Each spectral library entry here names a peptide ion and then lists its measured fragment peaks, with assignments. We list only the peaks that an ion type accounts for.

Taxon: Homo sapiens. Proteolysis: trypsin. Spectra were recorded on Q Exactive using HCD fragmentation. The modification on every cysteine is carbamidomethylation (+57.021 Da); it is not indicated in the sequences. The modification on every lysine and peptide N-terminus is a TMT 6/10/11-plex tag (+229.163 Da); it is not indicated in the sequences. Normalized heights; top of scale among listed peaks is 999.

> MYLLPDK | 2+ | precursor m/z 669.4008
```text
136.08[106] Y immonium
230.17[999] intact tag
333.22[155] a1
359.25[15] y1-17
361.21[252] b1
376.28[641] y1
491.30[43] y2
496.28[78] a2
524.27[356] b2
588.36[563] y3
609.36[75] a3
637.36[423] b3
701.44[137] y4
722.45[33] a4
750.44[231] b4
814.53[36] y5
962.52[48] b6
977.59[48] y6
```
Confidence: confident

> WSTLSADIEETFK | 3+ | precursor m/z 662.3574
```text
120.08[138] F immonium
159.08[84] int. SA
183.11[25] int. LS-18
201.12[138] int. LS
213.09[48] int. ET-18
215.14[42] int. TL
229.12[29] int. DI
230.17[512] intact tag
231.10[37] int. ET
241.08[72] int. EE-18
243.13[50] int. IE
259.09[46] int. EE
274.10[135] int. SAD
376.28[834] y1
387.19[23] int. LSAD
388.26[52] a1
416.25[175] b1
485.27[26] b2-18
503.28[133] b2
523.34[588] y2
576.34[36] a3
586.32[143] b3-18
604.33[384] b3
606.38[29] y3-18
624.39[362] y3
689.42[85] a4
699.40[57] b4-18
717.41[382] b4
735.43[91] y4-18
753.43[200] y4
776.45[29] a5
786.44[166] b5-18
804.45[190] b5
857.47[50] b6-18
864.46[49] y5-18
875.48[82] b6
882.48[133] y5
972.50[34] b7-18
990.51[999] b7
1103.59[24] b8
1104.60[26] b8 M+1
1232.64[21] b9
```
Confidence: confident

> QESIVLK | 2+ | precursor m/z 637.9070
```text
230.17[999] intact tag
330.23[82] a1
358.23[115] b1
376.28[579] y1
459.28[45] a2
487.27[117] b2
489.36[182] y2
574.30[218] b3
588.43[289] y3
629.39[41] prec-17^2
659.39[88] a4
669.37[20] b4-18
687.39[168] b4
701.51[42] y4
786.46[203] b5
788.54[77] y5
899.54[101] b6
917.59[79] y6
```
Confidence: confident